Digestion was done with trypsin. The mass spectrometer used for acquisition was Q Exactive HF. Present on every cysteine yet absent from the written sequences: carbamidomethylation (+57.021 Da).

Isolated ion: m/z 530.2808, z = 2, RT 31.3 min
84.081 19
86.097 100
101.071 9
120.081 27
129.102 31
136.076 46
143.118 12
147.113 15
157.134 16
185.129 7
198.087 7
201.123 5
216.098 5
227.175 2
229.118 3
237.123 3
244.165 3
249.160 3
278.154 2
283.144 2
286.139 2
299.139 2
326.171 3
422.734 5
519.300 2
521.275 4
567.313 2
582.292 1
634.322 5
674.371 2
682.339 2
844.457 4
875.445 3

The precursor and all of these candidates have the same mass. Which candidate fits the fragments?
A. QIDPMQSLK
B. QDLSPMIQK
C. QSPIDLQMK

C, QSPIDLQMK.

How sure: confident
Annotated peaks:
84.081 → imm(K-NH3)
86.097 → imm(L/I)
101.071 → a1
129.102 → y1-H2O
147.113 → y1
198.087 → b2-H2O
201.123 → ID-CO internal
216.098 → b2
229.118 → ID internal
278.154 → y2
326.171 → PID internal
422.734 → y7(2+)
519.300 → y4
521.275 → p-H2O(2+)
567.313 → PIDLQ internal
634.322 → y5
844.457 → y7